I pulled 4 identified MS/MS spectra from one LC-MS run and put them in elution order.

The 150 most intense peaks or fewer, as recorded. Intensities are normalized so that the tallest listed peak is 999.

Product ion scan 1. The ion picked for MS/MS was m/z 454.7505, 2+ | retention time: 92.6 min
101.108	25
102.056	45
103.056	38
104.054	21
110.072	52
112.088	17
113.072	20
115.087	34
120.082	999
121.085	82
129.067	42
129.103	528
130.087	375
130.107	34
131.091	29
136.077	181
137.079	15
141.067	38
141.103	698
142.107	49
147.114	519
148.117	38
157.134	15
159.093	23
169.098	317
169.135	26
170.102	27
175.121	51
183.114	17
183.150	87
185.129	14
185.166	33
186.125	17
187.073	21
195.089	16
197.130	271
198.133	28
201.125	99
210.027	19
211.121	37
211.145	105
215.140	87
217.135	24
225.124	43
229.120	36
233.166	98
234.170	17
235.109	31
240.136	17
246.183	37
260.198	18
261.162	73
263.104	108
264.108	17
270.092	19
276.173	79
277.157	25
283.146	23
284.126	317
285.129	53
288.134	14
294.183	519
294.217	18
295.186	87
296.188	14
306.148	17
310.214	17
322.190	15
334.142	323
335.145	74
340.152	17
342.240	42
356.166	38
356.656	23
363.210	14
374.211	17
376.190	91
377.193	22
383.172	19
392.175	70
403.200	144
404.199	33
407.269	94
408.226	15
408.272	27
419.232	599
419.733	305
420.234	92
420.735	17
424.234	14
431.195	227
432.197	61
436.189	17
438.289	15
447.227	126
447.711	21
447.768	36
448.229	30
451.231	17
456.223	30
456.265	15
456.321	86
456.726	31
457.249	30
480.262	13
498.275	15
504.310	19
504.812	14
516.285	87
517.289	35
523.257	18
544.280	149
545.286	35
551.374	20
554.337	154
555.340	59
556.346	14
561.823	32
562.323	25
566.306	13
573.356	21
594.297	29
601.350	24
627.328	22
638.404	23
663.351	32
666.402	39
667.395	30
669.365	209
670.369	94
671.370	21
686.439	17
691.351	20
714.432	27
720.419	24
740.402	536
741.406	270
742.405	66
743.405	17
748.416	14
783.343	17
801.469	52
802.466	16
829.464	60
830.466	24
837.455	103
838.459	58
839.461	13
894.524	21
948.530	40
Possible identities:
1. APADFLFK, 0.99
Mods: none
Calculated mass: 907.4804 Da
Precursor mass error: +6.7 ppm
Share of listed intensity explained: 74%
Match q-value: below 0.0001
Protein: L-iditol 2-dehydrogenase (XYL2, A0A1D8PUB4)
Observed mass: 907.486 Da
Ion assignments: Imm-K at 101.108, Imm-F at 120.082, Imm-F iso1 at 121.085, y1-H2O at 129.103, y1-NH3 at 130.087, y1-H2O iso1 at 130.107, y1-NH3 iso1 at 131.091, a2 at 141.103, a2 iso1 at 142.107, y1 at 147.114, y1 iso1 at 148.117, b2 at 169.098, b2 iso1 at 170.102, int(AD) at 187.073, int(FL-CO) at 233.166, int(FL-CO) iso1 at 234.170, int(DF-CO) at 235.109, b3 at 240.136, int(FL) at 261.162, int(DF) at 263.104, int(DF) iso1 at 264.108, y2-H2O at 276.173, y2-NH3 at 277.157, int(PAD) at 284.126, int(PAD) iso1 at 285.129, y2 at 294.183, y2 iso1 at 295.186, y2 iso2 at 296.188, int(ADF) at 334.142, int(ADF) iso1 at 335.145, int(DFL) at 376.190, int(DFL) iso1 at 377.193, y3 at 407.269, y3 iso1 at 408.272, y7²⁺ at 419.232, y7²⁺ iso1 at 419.733, y7²⁺ iso2 at 420.234, y7²⁺ iso3 at 420.735, int(PADF) at 431.195, int(PADF) iso1 at 432.197, int(ADFL) at 447.227, int(ADFL) iso1 at 448.229, int(DFLF) at 523.257, int(PADFL) at 544.280, int(PADFL) iso1 at 545.286, y4 at 554.337, y4 iso1 at 555.340, y4 iso2 at 556.346, y5 at 669.365, y5 iso1 at 670.369, y5 iso2 at 671.370, int(PADFLF) at 691.351, y6 at 740.402, y6 iso1 at 741.406, y6 iso2 at 742.405, y6 iso3 at 743.405, y7 at 837.455, y7 iso1 at 838.459, y7 iso2 at 839.461

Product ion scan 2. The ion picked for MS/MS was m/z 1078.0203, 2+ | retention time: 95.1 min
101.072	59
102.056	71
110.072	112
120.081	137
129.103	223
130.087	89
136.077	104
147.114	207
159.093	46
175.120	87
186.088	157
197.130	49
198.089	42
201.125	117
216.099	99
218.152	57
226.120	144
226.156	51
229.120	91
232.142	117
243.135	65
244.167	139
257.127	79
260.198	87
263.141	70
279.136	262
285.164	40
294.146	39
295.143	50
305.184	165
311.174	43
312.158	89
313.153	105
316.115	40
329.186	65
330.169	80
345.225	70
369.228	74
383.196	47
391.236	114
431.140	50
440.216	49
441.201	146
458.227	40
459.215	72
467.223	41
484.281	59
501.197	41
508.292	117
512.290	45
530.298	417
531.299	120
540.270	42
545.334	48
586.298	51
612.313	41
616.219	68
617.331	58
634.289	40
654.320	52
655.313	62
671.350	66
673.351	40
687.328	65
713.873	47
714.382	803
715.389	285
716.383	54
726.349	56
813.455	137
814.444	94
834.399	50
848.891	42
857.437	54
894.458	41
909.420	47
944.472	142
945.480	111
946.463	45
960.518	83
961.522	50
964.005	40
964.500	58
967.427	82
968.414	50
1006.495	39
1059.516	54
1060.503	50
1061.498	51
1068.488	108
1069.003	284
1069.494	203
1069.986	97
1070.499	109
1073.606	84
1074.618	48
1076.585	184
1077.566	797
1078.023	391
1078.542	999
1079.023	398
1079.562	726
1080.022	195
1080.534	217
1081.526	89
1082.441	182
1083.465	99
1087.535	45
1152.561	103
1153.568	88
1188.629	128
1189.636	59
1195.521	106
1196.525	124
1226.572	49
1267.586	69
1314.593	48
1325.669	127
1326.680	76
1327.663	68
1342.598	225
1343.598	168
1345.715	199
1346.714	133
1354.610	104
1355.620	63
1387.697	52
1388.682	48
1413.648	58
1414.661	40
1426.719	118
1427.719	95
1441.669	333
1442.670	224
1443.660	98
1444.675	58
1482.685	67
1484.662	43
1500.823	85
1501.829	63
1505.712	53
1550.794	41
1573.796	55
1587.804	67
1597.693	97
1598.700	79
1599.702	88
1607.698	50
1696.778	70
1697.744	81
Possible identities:
1. ANAEDDITHDLFVPSPQSAK, 0.99
Mods: none
Calculated mass: 2154.0229 Da
Precursor mass error: +1.4 ppm
Share of listed intensity explained: 42%
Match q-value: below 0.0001
Protein: Bifunctional fructose-2,6-bisphosphate 2-phosphatase/6-phosphofructo-2-kinase (CAALFM_C102320CA, A0A1D8PCP7)
Observed mass: 2154.026 Da
Ion assignments: Imm-Q at 101.072, Imm-E at 102.056, Imm-H at 110.072, Imm-F at 120.081, y1-H2O at 129.103, y1-NH3 at 130.087, y1 at 147.114, b2 at 186.088, int(VP) at 197.130, int(QS-H2O) at 198.089, y2-NH3 at 201.125, int(QS) at 216.099, y2 at 218.152, int(PQ) at 226.120, int(DI) at 229.120, b3 at 257.127, int(SPQ-H2O) at 295.143, y3 at 305.184, int(DIT-H2O) at 312.158, int(SPQ) at 313.153, int(AED) at 316.115, int(DIT) at 330.169, int(AEDD) at 431.140, b5 at 501.197, y5-H2O at 512.290, y5 at 530.298, y5 iso1 at 531.299, y11-NH3²⁺ at 586.298, b6 at 616.219, y6 at 617.331, y13²⁺ at 713.873, y7 at 714.382, y7 iso1 at 715.389, y8 at 813.455, y9 at 960.518, y9 iso1 at 961.522, b9 at 967.427, precursor-H2O²⁺ at 1069.003, y10 at 1073.606, y10 iso1 at 1074.618, precursor²⁺ at 1078.023, b10 at 1082.441, y11 at 1188.629, y11 iso1 at 1189.636, b11 at 1195.521, b11 iso1 at 1196.525, y12 at 1325.669, y12 iso1 at 1326.680, b12 at 1342.598, b12 iso1 at 1343.598, y13 at 1426.719, y13 iso1 at 1427.719, b13 at 1441.669, b13 iso1 at 1442.670

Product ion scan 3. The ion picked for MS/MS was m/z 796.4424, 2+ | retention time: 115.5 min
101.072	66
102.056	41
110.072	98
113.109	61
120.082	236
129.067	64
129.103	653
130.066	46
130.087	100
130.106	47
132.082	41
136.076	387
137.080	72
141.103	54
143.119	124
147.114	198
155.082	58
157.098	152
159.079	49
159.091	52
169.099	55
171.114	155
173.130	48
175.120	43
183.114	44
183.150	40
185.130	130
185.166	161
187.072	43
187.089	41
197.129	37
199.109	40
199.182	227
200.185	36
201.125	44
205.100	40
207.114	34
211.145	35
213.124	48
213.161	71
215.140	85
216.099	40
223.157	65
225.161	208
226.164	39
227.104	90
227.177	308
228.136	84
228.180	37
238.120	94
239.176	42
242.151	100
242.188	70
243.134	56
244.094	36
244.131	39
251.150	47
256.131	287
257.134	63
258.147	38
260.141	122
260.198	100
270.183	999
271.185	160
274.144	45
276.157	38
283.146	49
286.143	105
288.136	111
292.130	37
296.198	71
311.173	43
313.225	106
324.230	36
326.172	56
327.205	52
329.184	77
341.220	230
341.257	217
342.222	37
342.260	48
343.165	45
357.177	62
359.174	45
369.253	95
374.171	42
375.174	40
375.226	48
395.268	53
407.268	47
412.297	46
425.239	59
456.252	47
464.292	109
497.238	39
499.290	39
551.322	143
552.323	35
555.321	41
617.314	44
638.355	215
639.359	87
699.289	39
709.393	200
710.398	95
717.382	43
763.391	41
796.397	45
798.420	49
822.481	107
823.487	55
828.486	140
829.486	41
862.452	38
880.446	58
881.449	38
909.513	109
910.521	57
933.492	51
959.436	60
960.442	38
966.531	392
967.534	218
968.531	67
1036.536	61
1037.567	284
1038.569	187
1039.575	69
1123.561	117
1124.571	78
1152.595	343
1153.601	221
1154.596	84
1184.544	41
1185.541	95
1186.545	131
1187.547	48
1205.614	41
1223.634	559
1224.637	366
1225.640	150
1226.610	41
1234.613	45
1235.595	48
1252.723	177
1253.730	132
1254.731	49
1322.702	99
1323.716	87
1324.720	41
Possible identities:
1. VGLVADAGSLASSGFIK, 0.99
Mods: none
Calculated mass: 1590.8617 Da
Precursor mass error: +5.4 ppm
Share of listed intensity explained: 60%
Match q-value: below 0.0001
Protein: Aminopeptidase 2 (APE2, Q59KZ1)
Observed mass: 1590.870 Da
Ion assignments: int(AG-CO) at 101.072, Imm-F at 120.082, int(AG) at 129.067, a2 at 129.103, y1-NH3 at 130.087, a2 iso1 at 130.106, int(GL-CO) at 143.119, y1 at 147.114, b2 at 157.098, int(AS) at 159.079, int(GL) at 171.114, int(SL-CO) at 173.130, int(SL-H2O) at 183.114, int(LA) at 185.130, int(LV-CO) at 185.166, int(AD) at 187.072, int(SL) at 201.125, int(GF) at 205.100, int(LV) at 213.161, int(AGS) at 216.099, a3 at 242.188, int(DAG) at 244.094, int(GSL) at 258.147, y2 at 260.198, b3 at 270.183, b3 iso1 at 271.185, int(VAD) at 286.143, int(SGF) at 292.130, int(AGSL) at 329.184, int(GLVA) at 341.220, a4 at 341.257, int(GLVA) iso1 at 342.222, a4 iso1 at 342.260, int(VADA) at 357.177, b4 at 369.253, y3 at 407.268, y4 at 464.292, y5 at 551.322, y5 iso1 at 552.323, b6 at 555.321, y6 at 638.355, y6 iso1 at 639.359, y7 at 709.393, y7 iso1 at 710.398, y8 at 822.481, y8 iso1 at 823.487, y9 at 909.513, y9 iso1 at 910.521, y10 at 966.531, y10 iso1 at 967.534, y10 iso2 at 968.531, y11 at 1037.567, y11 iso1 at 1038.569, y11 iso2 at 1039.575, y12 at 1152.595, y12 iso1 at 1153.601, y12 iso2 at 1154.596, y13-H2O at 1205.614, y13 at 1223.634, y13 iso1 at 1224.637, y13 iso2 at 1225.640, y14 at 1322.702, y14 iso1 at 1323.716, y14 iso2 at 1324.720
Probable co-eluting peptide: LLIQSGVYDQVVEK [z=2] - b2 at 227.177, y2 at 276.157, y3 at 375.226, y6 at 717.382, y7 at 880.446, y9 at 1036.536

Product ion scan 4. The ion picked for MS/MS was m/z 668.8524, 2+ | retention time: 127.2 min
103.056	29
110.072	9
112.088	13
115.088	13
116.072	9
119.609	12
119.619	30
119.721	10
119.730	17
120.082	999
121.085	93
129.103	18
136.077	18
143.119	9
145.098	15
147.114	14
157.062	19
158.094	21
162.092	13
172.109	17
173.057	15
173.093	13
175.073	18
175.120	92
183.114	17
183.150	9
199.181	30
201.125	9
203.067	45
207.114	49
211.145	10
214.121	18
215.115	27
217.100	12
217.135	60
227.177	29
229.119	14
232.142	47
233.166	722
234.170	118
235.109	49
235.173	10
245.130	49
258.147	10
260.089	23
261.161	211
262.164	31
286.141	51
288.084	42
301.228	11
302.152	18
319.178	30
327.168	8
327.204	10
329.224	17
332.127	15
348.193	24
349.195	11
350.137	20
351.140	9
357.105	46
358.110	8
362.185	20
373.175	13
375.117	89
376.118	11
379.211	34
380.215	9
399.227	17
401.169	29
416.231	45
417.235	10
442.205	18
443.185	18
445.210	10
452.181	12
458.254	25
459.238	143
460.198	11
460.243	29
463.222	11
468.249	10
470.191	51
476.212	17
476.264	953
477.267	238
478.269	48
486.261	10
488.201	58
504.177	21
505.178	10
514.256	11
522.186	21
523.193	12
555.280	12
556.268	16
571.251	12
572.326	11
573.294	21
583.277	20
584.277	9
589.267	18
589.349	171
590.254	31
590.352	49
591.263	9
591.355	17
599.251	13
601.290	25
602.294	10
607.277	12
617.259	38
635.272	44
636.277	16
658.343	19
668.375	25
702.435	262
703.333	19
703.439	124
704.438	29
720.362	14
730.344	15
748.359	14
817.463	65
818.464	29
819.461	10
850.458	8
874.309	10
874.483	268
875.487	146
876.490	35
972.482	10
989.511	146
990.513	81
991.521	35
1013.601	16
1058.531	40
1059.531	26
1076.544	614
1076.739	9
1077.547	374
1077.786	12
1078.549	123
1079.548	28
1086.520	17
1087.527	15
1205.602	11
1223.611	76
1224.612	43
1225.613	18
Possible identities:
1. LFSDGDLIPFGR, 0.99
Mods: none
Calculated mass: 1335.6823 Da
Precursor mass error: +5.9 ppm
Share of listed intensity explained: 87%
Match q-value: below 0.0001
Protein: Ferrochelatase (HEM15, Q59U72)
Observed mass: 1335.690 Da
Ion assignments: Imm-R-NH3 at 112.088, Imm-F at 120.082, Imm-F iso1 at 121.085, y1-NH3 at 158.094, int(DG) at 173.057, int(SD-CO) at 175.073, y1 at 175.120, int(IP-CO) at 183.150, int(LI-CO) at 199.181, int(DL-CO) at 201.125, int(SD) at 203.067, int(FS-CO) at 207.114, int(IP) at 211.145, y2-NH3 at 215.115, int(FS-H2O) at 217.100, int(PF-CO) at 217.135, int(LI) at 227.177, int(DL) at 229.119, y2 at 232.142, a2 at 233.166, a2 iso1 at 234.170, int(FS) at 235.109, a2 iso2 at 235.173, int(PF) at 245.130, int(SDG) at 260.089, b2 at 261.161, b2 iso1 at 262.164, int(GDL) at 286.141, int(DGD) at 288.084, int(PFG) at 302.152, int(FSD-H2O) at 332.127, b3 at 348.193, b3 iso1 at 349.195, int(FSD) at 350.137, int(FSD) iso1 at 351.140, y3-NH3 at 362.185, int(SDGD) at 375.117, int(SDGD) iso1 at 376.118, y3 at 379.211, y3 iso1 at 380.215, int(GDLI) at 399.227, int(DGDL) at 401.169, b4-H2O at 445.210, y4-H2O at 458.254, y4-NH3 at 459.238, y4-NH3 iso1 at 460.243, b4 at 463.222, y4 at 476.264, y4 iso1 at 477.267, y4 iso2 at 478.269, y5-NH3 at 572.326, y5 at 589.349, y5 iso1 at 590.352, y5 iso2 at 591.355, a6 at 607.277, b6-H2O at 617.259, b6 at 635.272, b6 iso1 at 636.277, y6 at 702.435, y6 iso1 at 703.439, y6 iso2 at 704.438, a7 at 720.362, b7-H2O at 730.344, b7 at 748.359, y7 at 817.463, y7 iso1 at 818.464, y7 iso2 at 819.461, y8 at 874.483, y8 iso1 at 875.487, y8 iso2 at 876.490, y9-NH3 at 972.482, y9 at 989.511, y9 iso1 at 990.513, y9 iso2 at 991.521, y10-H2O at 1058.531, y10-H2O iso1 at 1059.531, y10 at 1076.544, y10 iso1 at 1077.547, y10 iso2 at 1078.549, y10 iso3 at 1079.548, y11-H2O at 1205.602, y11 at 1223.611, y11 iso1 at 1224.612, y11 iso2 at 1225.613

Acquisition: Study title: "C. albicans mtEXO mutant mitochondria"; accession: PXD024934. The sample was taken from Candida albicans. The study examines how loss of the main mitochondrial RNA-degrading complex (mtEXO) changes the mitochondrial proteome of Candida albicans. Proteins from mitochondria isolated from mutant and control strains were compared by LC-MS/MS. Sample conditions: material: isolated mitochondria; extract: FASP trypsin digest. The protein sample was treated with trypsin for digestion. Peptides were fragmented with HCD and the spectra were recorded on LTQ Orbitrap Elite.